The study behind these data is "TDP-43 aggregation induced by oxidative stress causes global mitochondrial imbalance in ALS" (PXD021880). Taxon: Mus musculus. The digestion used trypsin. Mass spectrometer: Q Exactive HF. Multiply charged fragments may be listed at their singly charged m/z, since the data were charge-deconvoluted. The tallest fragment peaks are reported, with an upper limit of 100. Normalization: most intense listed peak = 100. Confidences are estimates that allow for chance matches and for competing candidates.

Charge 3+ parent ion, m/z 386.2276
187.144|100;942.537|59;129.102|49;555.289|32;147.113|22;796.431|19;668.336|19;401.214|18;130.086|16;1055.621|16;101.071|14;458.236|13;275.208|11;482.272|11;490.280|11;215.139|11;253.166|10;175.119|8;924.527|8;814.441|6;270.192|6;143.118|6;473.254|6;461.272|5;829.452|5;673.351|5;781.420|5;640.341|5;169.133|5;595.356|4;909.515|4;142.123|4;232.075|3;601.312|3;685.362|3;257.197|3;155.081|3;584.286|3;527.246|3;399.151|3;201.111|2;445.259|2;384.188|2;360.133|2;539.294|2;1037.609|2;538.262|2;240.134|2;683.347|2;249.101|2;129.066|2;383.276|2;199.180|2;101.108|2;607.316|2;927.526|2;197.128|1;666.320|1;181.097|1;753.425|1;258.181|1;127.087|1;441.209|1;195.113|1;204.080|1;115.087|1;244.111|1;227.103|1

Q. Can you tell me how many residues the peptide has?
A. Peptide length = 10 residues.

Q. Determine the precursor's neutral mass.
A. That works out to 1155.661 Da: (m/z − 1.00728) × 3.

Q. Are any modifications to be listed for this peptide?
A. None to report.

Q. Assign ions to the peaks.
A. 147.11: y1+, 275.21: y2+, 461.27: y4+, 673.35: y6+, 829.45: y7+, 942.54: y8+, 1055.62: y9+, 215.14: b2+, 753.43: b7+, 129.10: y1-H2O+, 130.09: y1-NH3+, 257.20: y2-H2O+, 258.18: y2-NH3+, 924.53: y8-H2O+, 1037.61: y9-H2O+, 197.13: b2-H2O+, 187.14: a2+, 270.19: internal-IR, 383.28: internal-LIR, 399.15: internal-PDGE, 482.27: internal-IRPD, 527.25: internal-PDGEK, 101.11: imm K

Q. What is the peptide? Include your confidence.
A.
1) TLIRPDGEKK (confidence 0.99)